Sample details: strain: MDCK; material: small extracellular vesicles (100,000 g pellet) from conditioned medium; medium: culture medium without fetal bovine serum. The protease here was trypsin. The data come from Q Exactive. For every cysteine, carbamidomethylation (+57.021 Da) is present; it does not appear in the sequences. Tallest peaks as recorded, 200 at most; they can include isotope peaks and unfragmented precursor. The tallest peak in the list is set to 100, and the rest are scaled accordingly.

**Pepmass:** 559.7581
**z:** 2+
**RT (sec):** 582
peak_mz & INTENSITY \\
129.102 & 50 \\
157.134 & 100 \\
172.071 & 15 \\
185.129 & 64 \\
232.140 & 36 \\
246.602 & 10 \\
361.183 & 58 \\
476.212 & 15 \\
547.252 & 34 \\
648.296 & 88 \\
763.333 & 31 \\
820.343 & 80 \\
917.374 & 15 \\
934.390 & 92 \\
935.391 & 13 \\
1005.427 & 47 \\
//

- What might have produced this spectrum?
  LANGDTAN[Deamidated]EGR
Confidence: high

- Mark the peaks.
  157.13 a2, 934.39 y9, 648.30 y6, 820.34 y8, 185.13 b2, 361.18 y3, 1005.43 y10, 232.14 y2, 547.25 y5, 763.33 y7, 476.21 y4, 172.07 internal NG, 917.37 y9-NH3, 935.39 y9+i

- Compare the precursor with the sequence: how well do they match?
  Against the calculated m/z of 559.7573, the error is +1.5 ppm.

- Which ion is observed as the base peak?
  The ion a2 gives the peak at m/z 157.134; it corresponds to the first 2 residues (LA), charge 1+, minus CO.